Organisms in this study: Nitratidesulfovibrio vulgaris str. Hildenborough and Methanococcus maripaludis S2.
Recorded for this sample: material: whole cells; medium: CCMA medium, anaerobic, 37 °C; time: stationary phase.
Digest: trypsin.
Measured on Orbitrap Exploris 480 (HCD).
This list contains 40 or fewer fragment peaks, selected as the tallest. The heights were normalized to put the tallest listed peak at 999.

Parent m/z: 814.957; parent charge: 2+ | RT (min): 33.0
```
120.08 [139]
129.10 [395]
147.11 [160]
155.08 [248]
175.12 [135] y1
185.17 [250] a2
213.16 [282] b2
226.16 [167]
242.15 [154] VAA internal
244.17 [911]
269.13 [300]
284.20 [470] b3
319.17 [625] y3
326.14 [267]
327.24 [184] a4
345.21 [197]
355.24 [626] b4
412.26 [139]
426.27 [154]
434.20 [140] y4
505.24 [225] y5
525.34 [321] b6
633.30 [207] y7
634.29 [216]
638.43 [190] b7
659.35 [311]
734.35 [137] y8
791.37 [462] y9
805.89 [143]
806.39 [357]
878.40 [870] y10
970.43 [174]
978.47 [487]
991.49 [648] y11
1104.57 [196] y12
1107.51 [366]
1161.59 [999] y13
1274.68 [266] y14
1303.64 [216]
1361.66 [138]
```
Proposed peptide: IVAAIGLLSGTGAAN[Deamidated]SGR
Reliability: very high, 99%
Not ruled out: none close
Molecular formula: C69H121N21O24
Monoisotopic mass: 1627.8893 Da
Share of listed intensity explained: 57%
Backbone bonds with an ion: 14 of 17
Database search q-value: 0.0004
Protein match: Aldehyde:ferredoxin oxidoreductase, tungsten-containing (aor, Q72CV4)
Precursor neutral mass: 1627.899 Da